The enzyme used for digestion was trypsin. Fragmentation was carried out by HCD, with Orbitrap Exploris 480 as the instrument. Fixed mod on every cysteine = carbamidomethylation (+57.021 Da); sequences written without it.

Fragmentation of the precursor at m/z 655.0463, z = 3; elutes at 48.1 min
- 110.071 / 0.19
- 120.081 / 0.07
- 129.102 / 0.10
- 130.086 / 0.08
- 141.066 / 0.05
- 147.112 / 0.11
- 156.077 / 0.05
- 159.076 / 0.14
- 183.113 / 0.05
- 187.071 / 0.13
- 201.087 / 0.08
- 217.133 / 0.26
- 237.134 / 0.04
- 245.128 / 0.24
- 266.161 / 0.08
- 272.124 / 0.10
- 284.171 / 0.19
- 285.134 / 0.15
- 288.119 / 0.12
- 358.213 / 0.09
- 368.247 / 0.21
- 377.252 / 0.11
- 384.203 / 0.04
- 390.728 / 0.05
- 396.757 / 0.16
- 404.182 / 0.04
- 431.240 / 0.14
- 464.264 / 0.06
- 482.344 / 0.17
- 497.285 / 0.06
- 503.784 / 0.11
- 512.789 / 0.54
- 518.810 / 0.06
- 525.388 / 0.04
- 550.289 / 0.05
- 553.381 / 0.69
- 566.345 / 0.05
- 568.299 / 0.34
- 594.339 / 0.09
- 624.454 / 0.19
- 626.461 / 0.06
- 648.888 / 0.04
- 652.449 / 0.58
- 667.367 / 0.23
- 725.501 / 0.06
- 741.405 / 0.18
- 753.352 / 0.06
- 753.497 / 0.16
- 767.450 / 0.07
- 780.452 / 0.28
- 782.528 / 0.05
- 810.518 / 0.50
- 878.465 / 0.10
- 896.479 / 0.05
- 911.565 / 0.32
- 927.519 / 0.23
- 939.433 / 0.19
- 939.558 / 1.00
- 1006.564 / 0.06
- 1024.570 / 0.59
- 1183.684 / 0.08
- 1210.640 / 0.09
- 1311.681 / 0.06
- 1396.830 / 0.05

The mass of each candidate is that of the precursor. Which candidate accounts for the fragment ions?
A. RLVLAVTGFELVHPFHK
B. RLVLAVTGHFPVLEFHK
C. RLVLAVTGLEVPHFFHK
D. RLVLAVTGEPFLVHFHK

Candidate D. How many b and y ions match? 14 for A, 12 for B, 12 for C and 24 for D.

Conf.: 99%
Matched peaks:
110.071 → immonium H
120.081 → immonium F
129.102 → y1-H2O
130.086 → y1-NH3
141.066 → internal TG-H2O
147.112 → y1
159.076 → internal TG
187.071 → internal GE
217.133 → internal PF-CO
237.134 → internal VH
245.128 → internal PF
266.161 → y2-H2O
284.171 → y2
285.134 → internal HF
288.119 → internal TGE
358.213 → internal PFL
368.247 → b7-H2O 2+
377.252 → b7 2+
384.203 → internal VHF
390.728 → y6 2+
396.757 → b8-H2O 2+
431.240 → y3
464.264 → y7 2+
482.344 → b4
497.285 → internal FLVH
512.789 → y8 2+
518.810 → b10 2+
525.388 → a5
550.289 → y4-H2O
553.381 → b5
568.299 → y4
594.339 → internal PFLVH
624.454 → a6
648.888 → b12 2+
652.449 → b6
667.367 → y5
725.501 → a7
741.405 → y13 2+
753.497 → b7
780.452 → y6
782.528 → a8
810.518 → b8
911.565 → a9
927.519 → y7
939.558 → b9
1024.570 → y8
1183.684 → b11
1210.640 → y10
1311.681 → y11